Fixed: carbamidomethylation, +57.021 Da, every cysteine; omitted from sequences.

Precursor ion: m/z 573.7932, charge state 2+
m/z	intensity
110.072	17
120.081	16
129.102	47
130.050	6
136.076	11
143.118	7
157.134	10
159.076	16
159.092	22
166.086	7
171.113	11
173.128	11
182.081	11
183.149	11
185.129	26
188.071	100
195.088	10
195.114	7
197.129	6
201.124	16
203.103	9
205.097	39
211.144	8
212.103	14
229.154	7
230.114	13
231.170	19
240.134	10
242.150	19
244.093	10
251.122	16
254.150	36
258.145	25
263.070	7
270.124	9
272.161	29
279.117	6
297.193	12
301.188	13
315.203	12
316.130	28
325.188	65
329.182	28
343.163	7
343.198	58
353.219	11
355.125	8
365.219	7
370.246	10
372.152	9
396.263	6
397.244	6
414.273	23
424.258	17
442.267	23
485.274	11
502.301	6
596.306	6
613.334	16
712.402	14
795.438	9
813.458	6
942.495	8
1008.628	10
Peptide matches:
1) KIQDQVTEW: 0.99
Chemical formula: C51H79N13O17
Monoisotopic mass: 1145.5717 Da
Precursor mass error: +0.1 ppm
Matched intensity: 17%
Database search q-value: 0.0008
Source protein: Delta(24)-sterol reductase (CELE_Y7A5A.1, Q9XVZ2)
Residues: 59-67
Protein's organism: Caenorhabditis elegans
Measured neutral mass: 1145.572 Da
Marked peaks: 205.097 [y1 +W], 370.246 [b3 +KIQ], 485.274 [b4 +D], 613.334 [b5 +Q], 712.402 [b6 +V], 813.458 [b7 +T], 942.495 [b8 +E], 316.130 [y2-H2O], 353.219 [b3-NH3], 596.306 [b5-NH3], 795.438 [b7-H2O], 159.092 [imm W]

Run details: Taxonomy: Caenorhabditis elegans. The sample: strain: syp-4::ha(ie29); gfp::cosa-1(meIs8); genotype: HA-tagged SYP-4, GFP-tagged COSA-1; material: meiotic nuclei from germline; time: young adult (48 hours after L1); medium: peptone-enriched nematode growth medium with E. coli OP50; treatment: bait: anti-HA antibody (SYP-4::HA); extract: anti-HA immunoprecipitation, in-gel digestion. The protease here was chymotrypsin.